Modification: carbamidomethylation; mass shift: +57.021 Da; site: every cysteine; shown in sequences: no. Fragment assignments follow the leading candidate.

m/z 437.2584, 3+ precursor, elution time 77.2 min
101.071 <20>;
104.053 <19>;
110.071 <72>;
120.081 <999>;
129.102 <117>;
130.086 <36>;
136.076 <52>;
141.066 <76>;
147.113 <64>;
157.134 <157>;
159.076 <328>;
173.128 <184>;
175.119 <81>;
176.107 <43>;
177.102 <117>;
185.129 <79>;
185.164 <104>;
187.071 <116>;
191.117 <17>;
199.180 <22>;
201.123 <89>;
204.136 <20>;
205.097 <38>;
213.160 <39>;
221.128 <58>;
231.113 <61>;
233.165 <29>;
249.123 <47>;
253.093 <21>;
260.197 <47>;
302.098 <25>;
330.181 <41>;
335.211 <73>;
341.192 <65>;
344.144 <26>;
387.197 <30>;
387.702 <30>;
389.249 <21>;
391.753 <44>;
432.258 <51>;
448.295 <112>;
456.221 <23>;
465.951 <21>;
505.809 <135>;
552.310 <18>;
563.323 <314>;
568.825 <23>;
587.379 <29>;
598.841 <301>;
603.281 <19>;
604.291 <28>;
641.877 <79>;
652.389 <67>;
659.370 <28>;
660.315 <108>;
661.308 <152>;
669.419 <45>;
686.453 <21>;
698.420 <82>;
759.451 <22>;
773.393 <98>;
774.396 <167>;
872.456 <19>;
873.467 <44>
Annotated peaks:
175.119: y1 +R
669.419: y5
335.211: y5++
391.753: y6++ +L
448.295: y7++ +I
505.809: y8++ +D
563.323: y9++ +D
598.841: y10++ +A
185.129: b2 +LA
652.389: y5-NH3
157.134: a2
302.098: internal-ADD
344.144: internal-DDI
101.071: immonium Q
Peptide matches: {"LADDILPQLRR": "almost certain"}
Mods: none; Formula: C57H100N18O17; Theoretical neutral mass: 1308.7514 Da; Precursor mass error: +1.5 ppm; Matched intensity: 27%; Cleavages seen: 7 of 10; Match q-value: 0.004; Order not fixed by the main ion series: P7-R10

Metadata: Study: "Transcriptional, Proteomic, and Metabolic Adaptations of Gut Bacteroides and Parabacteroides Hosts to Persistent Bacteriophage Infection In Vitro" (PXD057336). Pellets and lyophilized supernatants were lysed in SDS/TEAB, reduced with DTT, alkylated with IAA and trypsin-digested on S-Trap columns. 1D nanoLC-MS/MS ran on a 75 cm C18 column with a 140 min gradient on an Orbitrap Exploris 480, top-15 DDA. The protease used was trypsin. Data were collected with HCD fragmentation on Orbitrap Exploris 480.